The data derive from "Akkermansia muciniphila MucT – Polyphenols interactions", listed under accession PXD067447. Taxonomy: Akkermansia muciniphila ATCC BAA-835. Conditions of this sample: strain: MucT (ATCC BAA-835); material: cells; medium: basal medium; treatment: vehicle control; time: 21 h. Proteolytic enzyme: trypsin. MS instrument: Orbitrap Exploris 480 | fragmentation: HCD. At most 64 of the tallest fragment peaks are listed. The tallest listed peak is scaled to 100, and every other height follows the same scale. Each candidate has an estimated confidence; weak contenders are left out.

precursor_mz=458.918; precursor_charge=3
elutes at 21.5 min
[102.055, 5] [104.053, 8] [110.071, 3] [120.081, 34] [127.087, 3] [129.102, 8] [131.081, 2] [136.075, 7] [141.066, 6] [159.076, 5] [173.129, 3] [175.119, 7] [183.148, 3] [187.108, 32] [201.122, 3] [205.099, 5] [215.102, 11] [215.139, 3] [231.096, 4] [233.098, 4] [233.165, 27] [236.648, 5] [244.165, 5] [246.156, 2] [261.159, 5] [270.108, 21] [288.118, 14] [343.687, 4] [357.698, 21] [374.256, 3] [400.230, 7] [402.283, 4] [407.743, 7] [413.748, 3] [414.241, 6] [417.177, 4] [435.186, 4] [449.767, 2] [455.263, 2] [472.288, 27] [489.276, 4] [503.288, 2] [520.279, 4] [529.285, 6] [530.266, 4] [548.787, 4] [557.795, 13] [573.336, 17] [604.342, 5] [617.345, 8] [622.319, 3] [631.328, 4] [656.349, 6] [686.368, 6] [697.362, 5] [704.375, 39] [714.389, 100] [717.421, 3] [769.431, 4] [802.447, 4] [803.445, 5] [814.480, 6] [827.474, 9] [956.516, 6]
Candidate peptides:
1. GAVSFSLNPALGNK: about even, 40%
Measured neutral mass: 1373.732 Da
Identified fragments: 261.159: y2; 131.081: y2²⁺; 413.748: y8²⁺; 129.102: y1-H2O; 414.241: y4-NH3; 120.081: imm. F